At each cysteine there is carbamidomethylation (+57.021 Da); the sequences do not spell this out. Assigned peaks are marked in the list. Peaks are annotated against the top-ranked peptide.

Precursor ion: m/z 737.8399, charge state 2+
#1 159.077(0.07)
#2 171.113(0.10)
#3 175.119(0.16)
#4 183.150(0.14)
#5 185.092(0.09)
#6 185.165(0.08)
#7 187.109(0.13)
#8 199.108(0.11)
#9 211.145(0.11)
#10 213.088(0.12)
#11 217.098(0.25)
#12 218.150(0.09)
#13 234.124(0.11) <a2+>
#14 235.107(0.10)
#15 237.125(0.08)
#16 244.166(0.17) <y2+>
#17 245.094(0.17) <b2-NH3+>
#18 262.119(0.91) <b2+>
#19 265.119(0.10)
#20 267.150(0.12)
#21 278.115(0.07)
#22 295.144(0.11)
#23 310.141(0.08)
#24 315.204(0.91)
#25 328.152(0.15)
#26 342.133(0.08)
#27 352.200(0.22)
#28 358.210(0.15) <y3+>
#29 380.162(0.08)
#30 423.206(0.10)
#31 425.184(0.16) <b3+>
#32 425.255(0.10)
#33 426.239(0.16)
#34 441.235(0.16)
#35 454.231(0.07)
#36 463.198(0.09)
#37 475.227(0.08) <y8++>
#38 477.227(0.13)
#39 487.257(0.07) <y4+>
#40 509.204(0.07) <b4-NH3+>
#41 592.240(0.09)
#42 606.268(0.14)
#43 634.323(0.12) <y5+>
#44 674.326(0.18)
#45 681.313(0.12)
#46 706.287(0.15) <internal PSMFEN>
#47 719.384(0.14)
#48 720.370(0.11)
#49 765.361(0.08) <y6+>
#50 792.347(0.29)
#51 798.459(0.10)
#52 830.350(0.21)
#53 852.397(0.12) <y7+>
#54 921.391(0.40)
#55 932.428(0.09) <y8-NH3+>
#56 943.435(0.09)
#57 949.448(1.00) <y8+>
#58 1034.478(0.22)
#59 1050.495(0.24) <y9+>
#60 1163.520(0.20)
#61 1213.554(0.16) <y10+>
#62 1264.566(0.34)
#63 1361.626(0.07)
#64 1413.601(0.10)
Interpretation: FNYTPSMFENPK
Posterior probability: 0.99
Runners-up: -
Modifications: none; Error: +3.7 ppm; Protein's organism: Bombyx mori; Precursor neutral mass: 1473.665 Da

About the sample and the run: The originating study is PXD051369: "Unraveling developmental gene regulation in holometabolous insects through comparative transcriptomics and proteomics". Sampled organism(s): Bombyx mori. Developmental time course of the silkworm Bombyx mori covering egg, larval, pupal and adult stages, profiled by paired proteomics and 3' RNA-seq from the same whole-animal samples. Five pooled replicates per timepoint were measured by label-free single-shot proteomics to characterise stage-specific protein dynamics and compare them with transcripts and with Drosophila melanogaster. Sample conditions: material: whole animal; time: pupa, day 3 post-pupation; stage: pupa. The digest was prepared with trypsin. Acquisition: HCD on Orbitrap Exploris 480.